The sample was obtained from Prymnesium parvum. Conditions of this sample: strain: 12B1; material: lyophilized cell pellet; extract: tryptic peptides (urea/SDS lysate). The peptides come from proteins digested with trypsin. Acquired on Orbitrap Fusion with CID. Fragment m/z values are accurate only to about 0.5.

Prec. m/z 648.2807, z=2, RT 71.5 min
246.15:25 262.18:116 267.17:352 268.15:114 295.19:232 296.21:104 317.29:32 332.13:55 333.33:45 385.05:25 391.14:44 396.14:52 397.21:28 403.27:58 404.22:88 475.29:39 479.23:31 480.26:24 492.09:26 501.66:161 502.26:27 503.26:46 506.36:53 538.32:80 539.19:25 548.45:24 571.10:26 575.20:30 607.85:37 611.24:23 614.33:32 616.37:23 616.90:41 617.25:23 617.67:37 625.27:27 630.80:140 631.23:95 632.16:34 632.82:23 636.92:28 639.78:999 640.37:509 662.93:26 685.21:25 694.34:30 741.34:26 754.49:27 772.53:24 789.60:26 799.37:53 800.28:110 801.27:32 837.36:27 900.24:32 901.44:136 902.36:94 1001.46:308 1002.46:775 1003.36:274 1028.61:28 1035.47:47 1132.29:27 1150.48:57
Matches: {"FFTTNM[+15.9949]FEDK": 0.99}
Modifications: oxidation on M6 | Elemental formula: C59H82N12O19S | Calculated mass: 1294.5540 Da | Precursor mass error: -5.5 ppm | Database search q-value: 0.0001 | Measured neutral mass: 1294.547 Da | Stretches of unproven order: D9-K10
Peak labels:
246.15 25 none
262.18 116 y2
267.17 352 a2
268.15 114 none
295.19 232 b2
296.21 104 none
317.29 32 none
332.13 55 none
333.33 45 none
385.05 25 none
391.14 44 y3
396.14 52 b3
397.21 28 none
403.27 58 none
404.22 88 none
475.29 39 none
479.23 31 b4-H2O
480.26 24 none
492.09 26 none
501.66 161 y8^2
502.26 27 none
503.26 46 none
506.36 53 none
538.32 80 y4
539.19 25 y4 13C
548.45 24 none
571.10 26 none
575.20 30 none
607.85 37 none
611.24 23 b5
614.33 32 none
616.37 23 none
616.90 41 none
617.25 23 none
617.67 37 none
625.27 27 none
630.80 140 none
631.23 95 none
632.16 34 none
632.82 23 none
636.92 28 none
639.78 999 none
640.37 509 none
662.93 26 none
685.21 25 none
694.34 30 none
741.34 26 b6-NH3
754.49 27 none
772.53 24 none
789.60 26 none
799.37 53 y6
800.28 110 none
801.27 32 none
837.36 27 none
900.24 32 none
901.44 136 none
902.36 94 none
1001.46 308 y8
1002.46 775 none
1003.36 274 none
1028.61 28 none
1035.47 47 none
1132.29 27 none
1150.48 57 none